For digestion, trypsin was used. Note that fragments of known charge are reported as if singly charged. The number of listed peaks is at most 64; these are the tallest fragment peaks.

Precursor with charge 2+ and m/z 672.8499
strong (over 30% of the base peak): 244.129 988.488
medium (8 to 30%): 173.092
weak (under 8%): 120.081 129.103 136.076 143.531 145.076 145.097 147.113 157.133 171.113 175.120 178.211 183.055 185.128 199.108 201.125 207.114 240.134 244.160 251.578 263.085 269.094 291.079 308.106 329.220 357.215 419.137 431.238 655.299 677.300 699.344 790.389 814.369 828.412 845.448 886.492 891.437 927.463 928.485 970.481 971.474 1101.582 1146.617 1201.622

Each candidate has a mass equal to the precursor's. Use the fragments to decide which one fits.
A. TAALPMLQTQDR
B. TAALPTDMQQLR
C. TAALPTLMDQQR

TAALPTLMDQQR (C).

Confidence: confident, 99%
Identified fragments:
145.097 a2
157.133 internal-AL-CO
171.113 internal-PT-CO
173.092 b2
175.120 y1
185.128 internal-AL
199.108 internal-PT
244.129 b3
329.220 a4
357.215 b4
431.238 y3
677.300 y5
790.389 y6
891.437 y7
970.481 y8-H2O
971.474 y8-NH3
988.488 y8
1101.582 y9